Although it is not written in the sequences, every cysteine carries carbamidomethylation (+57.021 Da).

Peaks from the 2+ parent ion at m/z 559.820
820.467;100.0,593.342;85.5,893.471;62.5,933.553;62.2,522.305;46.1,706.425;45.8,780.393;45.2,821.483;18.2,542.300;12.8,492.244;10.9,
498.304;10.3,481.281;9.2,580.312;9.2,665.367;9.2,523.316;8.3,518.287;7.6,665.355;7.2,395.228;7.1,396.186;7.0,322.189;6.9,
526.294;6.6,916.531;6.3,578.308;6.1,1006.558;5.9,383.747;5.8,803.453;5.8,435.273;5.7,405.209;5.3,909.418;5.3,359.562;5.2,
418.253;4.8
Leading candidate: GQLNLASLFR
Posterior probability: 0.99
Also possible: none in contention
Elemental formula: C50H83N15O14; Matched intensity: 62%; Bonds covered: 7 of 9; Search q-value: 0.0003; Neutral mass: 1117.625 Da; Order not fixed by the main ion series: G1-Q2, F9-R10
Peaks accounted for: y2 322.189 | y3 435.273 | y4 522.305 | y5 593.342 | y6 706.425 | y7 820.467 | y8 933.553 | b5 526.294 | y8-NH3 916.531 | b4-NH3 396.186 | b6-NH3 580.312 | a5 498.304
Further peaks fit a co-eluting peptide: ILIDFLETR (2+, m/z 560.33): y3 405.209 | y5 665.367 | y6 780.393 | y7 893.471 | y8 1006.558

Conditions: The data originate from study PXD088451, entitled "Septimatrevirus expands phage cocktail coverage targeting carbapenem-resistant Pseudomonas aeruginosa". The protease used was trypsin. Acquisition instrument: timsTOF HT.